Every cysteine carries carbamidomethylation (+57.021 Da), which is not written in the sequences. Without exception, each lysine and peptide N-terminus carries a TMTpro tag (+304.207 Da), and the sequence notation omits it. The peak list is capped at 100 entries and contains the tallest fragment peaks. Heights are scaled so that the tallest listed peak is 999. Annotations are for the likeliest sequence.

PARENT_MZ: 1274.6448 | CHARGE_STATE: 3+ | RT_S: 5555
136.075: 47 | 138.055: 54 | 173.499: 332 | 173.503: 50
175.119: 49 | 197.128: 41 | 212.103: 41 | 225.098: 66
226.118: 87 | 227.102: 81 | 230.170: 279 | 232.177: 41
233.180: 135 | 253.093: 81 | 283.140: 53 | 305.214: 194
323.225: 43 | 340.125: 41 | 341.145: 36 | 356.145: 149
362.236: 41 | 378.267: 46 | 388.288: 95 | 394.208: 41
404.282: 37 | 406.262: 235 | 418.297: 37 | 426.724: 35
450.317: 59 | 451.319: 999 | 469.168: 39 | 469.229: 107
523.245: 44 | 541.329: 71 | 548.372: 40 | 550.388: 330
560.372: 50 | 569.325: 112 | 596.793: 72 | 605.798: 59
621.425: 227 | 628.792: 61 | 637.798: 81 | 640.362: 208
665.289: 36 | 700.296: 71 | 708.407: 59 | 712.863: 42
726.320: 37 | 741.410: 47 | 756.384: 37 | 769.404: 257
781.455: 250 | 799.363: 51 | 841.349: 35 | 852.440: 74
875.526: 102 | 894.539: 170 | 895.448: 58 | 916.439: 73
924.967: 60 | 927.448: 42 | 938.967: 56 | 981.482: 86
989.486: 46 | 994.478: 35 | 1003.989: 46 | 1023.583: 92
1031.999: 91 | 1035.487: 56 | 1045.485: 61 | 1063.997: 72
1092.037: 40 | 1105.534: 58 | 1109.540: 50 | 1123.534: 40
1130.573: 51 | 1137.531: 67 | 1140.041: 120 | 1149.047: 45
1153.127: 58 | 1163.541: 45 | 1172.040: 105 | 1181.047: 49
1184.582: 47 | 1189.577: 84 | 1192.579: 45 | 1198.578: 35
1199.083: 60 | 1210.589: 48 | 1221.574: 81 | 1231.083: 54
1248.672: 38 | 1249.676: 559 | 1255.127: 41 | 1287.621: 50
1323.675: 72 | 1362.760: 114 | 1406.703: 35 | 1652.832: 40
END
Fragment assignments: {"immonium Y": 136.075, "internal-HS": 225.098, "internal-PE": 227.102, "internal-DH": 253.093, "cleaved tag": 305.214, "internal-DHS": 340.125, "internal-PEE": 356.145, "a1": 378.267, "b1": 406.262, "y1": 451.319, "internal-DHSE": 469.168, "internal-LPEE": 469.229, "a2": 541.329, "y2": 550.388, "b2": 569.325, "y3": 621.425, "b3": 640.362, "internal-PEELCA": 700.296, "a4": 741.410, "b4": 769.404, "y4": 781.455, "b5-64": 852.440, "y5": 894.539, "b5": 916.439, "b13(2+)": 927.448, "b6-64": 981.482, "y6": 1023.583, "b15(2+)": 1035.487, "b6": 1045.485, "b16(2+)": 1063.997, "b7-64": 1109.540, "b17(2+)": 1137.531, "b18-18(2+)": 1172.040, "b18(2+)": 1181.047, "b8-64": 1210.589, "b19-18(2+)": 1221.574, "y8": 1249.676, "b9-64": 1323.675, "y9": 1362.760, "b12-64": 1652.832}
Assignment: TYAEM[+15.9949]EQTITLDHSEGFSVLPEELCAVK
Chance of being right: 99%
Chemical formula: C155[13C]14H267N35[15N]4O56S2
Bond coverage: 19 of 27
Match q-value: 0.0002
Residues the ladder does not order: Q7-H13, S14-E15, P21-E22

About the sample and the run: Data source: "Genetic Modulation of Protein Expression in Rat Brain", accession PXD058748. Taxon: Rattus norvegicus. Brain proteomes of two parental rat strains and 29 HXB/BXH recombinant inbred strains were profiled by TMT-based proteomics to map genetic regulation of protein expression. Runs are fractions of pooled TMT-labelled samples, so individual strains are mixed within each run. Sample details: material: whole brain. The sample was digested using trypsin. Data were collected with HCD fragmentation on Orbitrap Fusion.